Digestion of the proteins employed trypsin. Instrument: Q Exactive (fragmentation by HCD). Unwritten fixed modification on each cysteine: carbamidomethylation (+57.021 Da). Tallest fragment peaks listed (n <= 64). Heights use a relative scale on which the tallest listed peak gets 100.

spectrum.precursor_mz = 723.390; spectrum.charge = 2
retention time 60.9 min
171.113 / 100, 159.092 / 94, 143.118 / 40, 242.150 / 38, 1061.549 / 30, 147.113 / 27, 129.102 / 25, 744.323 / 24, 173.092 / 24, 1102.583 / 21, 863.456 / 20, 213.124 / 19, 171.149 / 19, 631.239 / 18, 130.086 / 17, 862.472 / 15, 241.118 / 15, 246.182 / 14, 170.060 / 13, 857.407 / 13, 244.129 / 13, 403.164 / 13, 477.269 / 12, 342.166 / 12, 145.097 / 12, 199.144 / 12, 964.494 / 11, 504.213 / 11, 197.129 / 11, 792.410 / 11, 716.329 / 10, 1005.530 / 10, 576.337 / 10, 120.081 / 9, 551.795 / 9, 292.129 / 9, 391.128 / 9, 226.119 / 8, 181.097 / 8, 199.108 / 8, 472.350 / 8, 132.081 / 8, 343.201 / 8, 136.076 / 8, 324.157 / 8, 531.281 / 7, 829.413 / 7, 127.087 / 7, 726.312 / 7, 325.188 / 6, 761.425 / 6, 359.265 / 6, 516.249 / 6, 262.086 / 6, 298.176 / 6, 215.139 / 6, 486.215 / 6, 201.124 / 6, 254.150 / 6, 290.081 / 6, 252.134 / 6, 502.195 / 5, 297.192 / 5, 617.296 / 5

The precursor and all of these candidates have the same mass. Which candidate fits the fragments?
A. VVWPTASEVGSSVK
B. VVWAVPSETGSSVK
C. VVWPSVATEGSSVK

A

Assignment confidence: firm, 99%
Annotated peaks:
y1-H2O 129.102
y1-NH3 130.086
y1 147.113
Imm-W 159.092
a2 171.149
b2 199.144
internal VGS-H2O 226.119
internal VGS 244.129
y2 246.182
y5 477.269
y11(2+) 531.281
y6 576.337
y8 792.410
y9 863.456
y10 964.494
y11 1061.549